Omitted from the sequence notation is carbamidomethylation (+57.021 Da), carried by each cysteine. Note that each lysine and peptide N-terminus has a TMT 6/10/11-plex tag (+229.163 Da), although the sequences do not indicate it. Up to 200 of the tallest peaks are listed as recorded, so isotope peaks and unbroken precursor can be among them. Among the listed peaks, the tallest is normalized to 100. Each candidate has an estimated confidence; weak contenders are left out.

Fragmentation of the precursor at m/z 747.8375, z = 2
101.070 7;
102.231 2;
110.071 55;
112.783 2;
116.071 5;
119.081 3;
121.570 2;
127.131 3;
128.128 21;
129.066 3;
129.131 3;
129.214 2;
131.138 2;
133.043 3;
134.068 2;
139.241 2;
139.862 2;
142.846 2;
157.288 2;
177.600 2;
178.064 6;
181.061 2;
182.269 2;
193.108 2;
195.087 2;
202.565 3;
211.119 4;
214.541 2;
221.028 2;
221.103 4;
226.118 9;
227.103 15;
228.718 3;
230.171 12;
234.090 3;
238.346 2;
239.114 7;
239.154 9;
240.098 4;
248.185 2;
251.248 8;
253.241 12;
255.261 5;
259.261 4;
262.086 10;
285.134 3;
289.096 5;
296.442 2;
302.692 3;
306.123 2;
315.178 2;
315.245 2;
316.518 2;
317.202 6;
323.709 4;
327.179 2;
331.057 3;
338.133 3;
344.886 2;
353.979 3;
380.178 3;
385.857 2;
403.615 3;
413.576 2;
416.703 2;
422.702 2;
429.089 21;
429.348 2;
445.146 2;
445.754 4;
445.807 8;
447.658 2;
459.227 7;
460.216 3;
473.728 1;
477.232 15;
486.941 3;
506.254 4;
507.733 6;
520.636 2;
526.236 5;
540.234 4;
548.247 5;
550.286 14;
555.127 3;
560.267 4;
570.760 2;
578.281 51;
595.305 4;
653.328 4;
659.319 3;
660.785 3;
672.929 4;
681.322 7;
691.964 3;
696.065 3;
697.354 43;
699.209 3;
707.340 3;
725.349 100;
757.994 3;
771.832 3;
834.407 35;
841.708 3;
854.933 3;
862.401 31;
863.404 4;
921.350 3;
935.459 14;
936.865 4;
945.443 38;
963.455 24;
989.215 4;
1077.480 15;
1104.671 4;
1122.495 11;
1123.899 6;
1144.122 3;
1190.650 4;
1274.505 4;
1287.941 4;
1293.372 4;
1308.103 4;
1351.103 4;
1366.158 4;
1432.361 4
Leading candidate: SCTFHTCQQP
How sure: almost certain
PTMs: only the fixed ones; Molecular formula: C59[13C]4H96N17[15N]O20S2; Share of listed intensity explained: 62%; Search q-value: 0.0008; From protein: Serotransferrin (A0A3Q2DRA0); Residues: 680-689; Taxon: Cyprinodon variegatus; Stretches of unproven order: C7-Q9
Ions assigned: y1 at 116.071, b1 at 317.202, b2 at 477.232, b3 at 578.281, b4 at 725.349, b5 at 862.401, b6 at 963.455, y2-H2O at 226.118, y2-NH3 at 227.103, b2-H2O at 459.227, b3-H2O at 560.267, b4-H2O at 707.340, b5-H2O²⁺ at 422.702, b6-H2O at 945.443, a3 at 550.286, a4 at 697.354, a5 at 834.407, a6 at 935.459, internal HT-CO at 211.119, internal HT-H2O at 221.103, internal CT-CO at 234.090, internal HT at 239.114, internal CT at 262.086, internal FH at 285.134, internal CQ at 289.096, imm. Q at 101.070, imm. H at 110.071, imm. C(cam) at 133.043, intact tag at 230.171, reporter ion at 127.131, reporter ion at 128.128, reporter ion at 129.131, reporter ion at 131.138, b5+i at 863.404

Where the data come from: The sample was taken from Cyprinodon variegatus. Sample conditions: run type: fraction series; material: liver; sex: male; TMT mix: 5 ethinyl estradiol 100 ng/L pools and 5 solvent control (DMSO) pools; time: 7 days exposure. The proteins were cleaved with trypsin. MS used: LTQ Orbitrap Elite.